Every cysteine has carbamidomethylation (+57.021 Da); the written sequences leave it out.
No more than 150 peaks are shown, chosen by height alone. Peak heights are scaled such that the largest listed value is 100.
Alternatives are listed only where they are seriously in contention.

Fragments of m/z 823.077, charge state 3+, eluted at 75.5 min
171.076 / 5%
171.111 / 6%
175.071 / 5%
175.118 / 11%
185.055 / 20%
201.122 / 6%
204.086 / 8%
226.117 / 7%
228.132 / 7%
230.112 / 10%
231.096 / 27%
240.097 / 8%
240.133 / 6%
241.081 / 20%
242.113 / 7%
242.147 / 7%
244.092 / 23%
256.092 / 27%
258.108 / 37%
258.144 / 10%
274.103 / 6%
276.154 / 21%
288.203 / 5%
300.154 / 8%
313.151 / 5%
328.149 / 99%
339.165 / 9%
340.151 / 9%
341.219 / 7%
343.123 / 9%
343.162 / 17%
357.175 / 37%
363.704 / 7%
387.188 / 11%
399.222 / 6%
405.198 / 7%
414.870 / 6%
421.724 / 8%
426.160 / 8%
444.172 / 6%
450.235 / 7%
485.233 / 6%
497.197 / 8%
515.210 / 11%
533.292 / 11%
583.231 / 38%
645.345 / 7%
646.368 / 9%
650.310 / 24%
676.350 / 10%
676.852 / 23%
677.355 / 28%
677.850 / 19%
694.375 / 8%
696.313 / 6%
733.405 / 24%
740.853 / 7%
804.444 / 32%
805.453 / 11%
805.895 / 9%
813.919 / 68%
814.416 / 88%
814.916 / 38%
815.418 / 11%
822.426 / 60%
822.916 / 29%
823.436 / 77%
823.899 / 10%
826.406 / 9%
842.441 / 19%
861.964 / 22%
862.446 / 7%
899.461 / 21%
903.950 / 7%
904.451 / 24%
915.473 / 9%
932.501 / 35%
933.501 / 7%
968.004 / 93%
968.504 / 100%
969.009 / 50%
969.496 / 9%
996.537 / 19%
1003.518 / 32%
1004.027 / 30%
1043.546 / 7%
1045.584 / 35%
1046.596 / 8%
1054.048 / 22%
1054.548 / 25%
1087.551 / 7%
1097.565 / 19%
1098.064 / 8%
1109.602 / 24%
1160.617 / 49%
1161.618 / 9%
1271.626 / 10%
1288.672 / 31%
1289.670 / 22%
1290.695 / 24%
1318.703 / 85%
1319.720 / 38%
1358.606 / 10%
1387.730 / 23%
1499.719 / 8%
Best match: DSASTAPDSQRLEPLGPGSSGRPGK
Confidence in the match: 0.90
Molecular formula: C101H167N33O39
Theoretical neutral mass: 2466.2099 Da
Intensity explained: 27%
Identified fragments: 968.504 y19 2+ M+1 | 968.004 y19 2+ | 969.009 y19 2+ M+2 | 1003.518 y20 2+ | 1004.027 y20 2+ M+1 | 256.092 b3-H2O | 1054.548 y21 2+ M+1 | 1109.602 y12 | 1054.048 y21 2+ | 861.964 y17 2+ | 899.461 y10 | 185.055 b2-H2O | 1097.565 y22 2+ | 842.441 y9 | 515.210 b6-H2O | 1358.606 b13 | 343.123 b4-H2O | 1098.064 y22 2+ M+1 | 421.724 y9 2+ | 450.235 y10 2+ | 242.113 int(PGS) | 274.103 b3 | 444.172 b5-H2O | 175.071 a2
Another precursor seems to contribute: QEVQDLQASLKEEK [z=2] - 258.108 b2 | 276.154 y2 | 357.175 b3 | 405.198 y3 | 485.233 b4 | 533.292 y4 | 733.405 y6 | 804.444 y7 | 932.501 y8 | 1045.584 y9 | 1160.617 y10 | 1288.672 y11 | 1387.730 y12

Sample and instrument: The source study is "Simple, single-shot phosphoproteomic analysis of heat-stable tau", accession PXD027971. Species listed for the study: Macaca mulatta and Rattus norvegicus. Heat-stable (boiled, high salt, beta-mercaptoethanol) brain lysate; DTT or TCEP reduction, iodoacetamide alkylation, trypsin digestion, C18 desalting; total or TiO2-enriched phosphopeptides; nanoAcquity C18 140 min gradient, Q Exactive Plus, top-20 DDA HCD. Recorded for this sample: material: dorsolateral prefrontal cortex; time: 28.6 years of age; age group: aged; extract: heat-stable fraction, total lysate (unenriched). The digesting enzyme was trypsin.